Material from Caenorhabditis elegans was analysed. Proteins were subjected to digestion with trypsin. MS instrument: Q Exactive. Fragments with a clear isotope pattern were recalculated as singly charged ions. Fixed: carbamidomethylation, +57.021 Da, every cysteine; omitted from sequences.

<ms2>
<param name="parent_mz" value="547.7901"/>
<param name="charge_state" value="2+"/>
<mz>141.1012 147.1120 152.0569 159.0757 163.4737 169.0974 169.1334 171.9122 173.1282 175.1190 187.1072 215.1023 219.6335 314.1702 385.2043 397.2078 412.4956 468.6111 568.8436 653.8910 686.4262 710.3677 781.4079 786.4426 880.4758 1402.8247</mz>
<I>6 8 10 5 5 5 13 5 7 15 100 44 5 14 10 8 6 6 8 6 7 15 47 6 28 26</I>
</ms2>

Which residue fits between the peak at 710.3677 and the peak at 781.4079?
The peaks are 71.0402 apart, matching alanine (A) with residue mass 71.0371.

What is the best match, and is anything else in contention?
1. DVVAQ[Deamidated]LAYSK (0.95)

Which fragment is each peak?
187.1072 → a2
781.4079 → y7
215.1023 → b2
880.4758 → y8
710.3677 → y6
314.1702 → b3
385.2043 → b4
147.1120 → y1
397.2078 → y3